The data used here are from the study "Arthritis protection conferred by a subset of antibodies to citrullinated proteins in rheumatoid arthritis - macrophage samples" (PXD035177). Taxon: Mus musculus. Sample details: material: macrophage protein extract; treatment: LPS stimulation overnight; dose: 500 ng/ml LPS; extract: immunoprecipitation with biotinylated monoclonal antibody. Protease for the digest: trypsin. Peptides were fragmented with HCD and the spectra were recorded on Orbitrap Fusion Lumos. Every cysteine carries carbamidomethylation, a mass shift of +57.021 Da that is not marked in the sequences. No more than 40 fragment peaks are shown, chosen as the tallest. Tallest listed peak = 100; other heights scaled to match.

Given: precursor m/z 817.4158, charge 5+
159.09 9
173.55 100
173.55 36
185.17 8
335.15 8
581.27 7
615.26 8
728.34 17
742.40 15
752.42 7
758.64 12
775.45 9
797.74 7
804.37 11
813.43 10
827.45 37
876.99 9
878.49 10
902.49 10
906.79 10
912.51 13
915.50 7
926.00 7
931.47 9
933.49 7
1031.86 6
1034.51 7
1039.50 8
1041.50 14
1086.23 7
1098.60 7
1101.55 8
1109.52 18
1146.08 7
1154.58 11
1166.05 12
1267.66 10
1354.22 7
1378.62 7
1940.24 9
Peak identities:
* 775.45 = y7
* 912.51 = y8 +H
* 742.40 = y13(2+)
* 827.45 = y15(2+) +GI
* 876.99 = y16(2+) +V
* 902.49 = y25(3+)
* 1031.86 = y28(3+) +DCL
* 1086.23 = y29(3+) +Y
* 615.26 = b5
* 728.34 = b6 +I
* 1378.62 = b11
* 1109.52 = b19(2+)
* 1166.05 = b20(2+) +I
Likeliest peptide: MRPDDIVYDCLPLYHSAGNIVGIGQCLLHGMTVVIR
Conf.: highly likely
Modified residues: only the fixed ones
Chemical formula: C179H288N50O51S4
Theoretical neutral mass: 4082.0362 Da
Mass error: +1.6 ppm
Matched intensity: 32%
Backbone bonds with an ion: 11 of 35
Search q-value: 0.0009
Protein match: Long-chain fatty acid transport protein 4 (Slc27a4, Q91VE0)
Location: 276-311
Residues the ladder does not order: M1-D5, D9-L11, P12-N19, G22-I23, G24-L28, G30-R36